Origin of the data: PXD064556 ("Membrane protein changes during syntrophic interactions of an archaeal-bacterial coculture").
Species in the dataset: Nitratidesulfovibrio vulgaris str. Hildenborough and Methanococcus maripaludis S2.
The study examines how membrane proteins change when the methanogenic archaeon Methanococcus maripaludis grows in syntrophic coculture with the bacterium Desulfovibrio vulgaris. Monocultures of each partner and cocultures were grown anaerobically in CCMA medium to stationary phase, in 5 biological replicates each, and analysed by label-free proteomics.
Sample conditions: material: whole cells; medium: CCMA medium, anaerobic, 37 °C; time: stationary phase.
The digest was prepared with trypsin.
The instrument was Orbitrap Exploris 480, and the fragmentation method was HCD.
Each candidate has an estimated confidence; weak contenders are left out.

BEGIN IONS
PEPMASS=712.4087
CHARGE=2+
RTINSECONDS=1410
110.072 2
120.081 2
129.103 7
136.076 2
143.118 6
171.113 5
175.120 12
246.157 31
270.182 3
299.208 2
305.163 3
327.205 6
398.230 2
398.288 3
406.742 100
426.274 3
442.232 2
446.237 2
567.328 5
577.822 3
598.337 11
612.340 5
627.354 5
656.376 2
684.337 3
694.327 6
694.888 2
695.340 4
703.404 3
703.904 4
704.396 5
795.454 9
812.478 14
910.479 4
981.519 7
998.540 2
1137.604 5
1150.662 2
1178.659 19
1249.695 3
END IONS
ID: GIVGVADPLRAEAR, 0.99
Formula: C61H106N20O19 | Theoretical neutral mass: 1422.7943 Da | Precursor error: +6.0 ppm | Explained intensity: 83% | Bond coverage: 8 of 13 | Source protein: Copper-translocating P-type ATPase (DVU_2324, Q729M6) | Taxon: Nitratidesulfovibrio vulgaris | Neutral mass: 1422.803 Da
Annotation: a2+ = 143.118, b2+ = 171.113, y1+ = 175.120, y2+ = 246.157, b3+ = 270.182, a4+ = 299.208, b4+ = 327.205, y7-NH3++ = 398.230, y7++ = 406.742, b5+ = 426.274, y4+ = 446.237, int(PLRAE) = 567.328, y11++ = 577.822, b7+ = 612.340, y12++ = 627.354, prec-H2O++ = 703.404, prec-H2O++ 13C = 703.904, y7-NH3+ = 795.454, y7+ = 812.478, y8-NH3+ = 910.479, y9-NH3+ = 981.519, y9+ = 998.540, y11-NH3+ = 1137.604, a12+ = 1150.662, b12+ = 1178.659, b13+ = 1249.695